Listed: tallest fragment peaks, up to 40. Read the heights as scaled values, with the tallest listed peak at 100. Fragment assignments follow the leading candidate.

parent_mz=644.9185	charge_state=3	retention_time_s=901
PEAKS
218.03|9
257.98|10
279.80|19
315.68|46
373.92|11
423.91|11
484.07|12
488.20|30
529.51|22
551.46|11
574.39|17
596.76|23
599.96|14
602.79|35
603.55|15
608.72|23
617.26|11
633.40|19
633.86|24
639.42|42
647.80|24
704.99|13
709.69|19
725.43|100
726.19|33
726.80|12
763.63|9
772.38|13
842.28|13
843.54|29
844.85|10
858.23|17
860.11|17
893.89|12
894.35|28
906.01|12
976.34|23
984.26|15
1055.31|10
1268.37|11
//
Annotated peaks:
218.03,y2 +AK
843.54,y7
709.69,y12++
315.68,b5++
488.20,b8++ +DDD
602.79,b10++ +DD
725.43,b12++ +ED
858.23,b14++ +HE
893.89,b15++ +A
842.28,b7-H2O
484.07,y4 or b12+++
Candidates: {"SRRDDDDDDDEDHEAK": "almost certain"}
Share of listed intensity explained: 39%
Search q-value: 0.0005
Observed mass: 1931.734 Da

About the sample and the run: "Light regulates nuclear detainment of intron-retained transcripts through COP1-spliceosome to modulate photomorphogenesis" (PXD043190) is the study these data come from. Source species: Arabidopsis thaliana. Experimental condition: genotype: DCS5 overexpression (YFP tag); treatment: immunoprecipitation bait DCS5 (YFP tag). The peptides result from digestion with trypsin. Fragment spectra were generated by HCD and measured on Orbitrap Fusion. The fragment scans are low resolution (about ±0.5 m/z).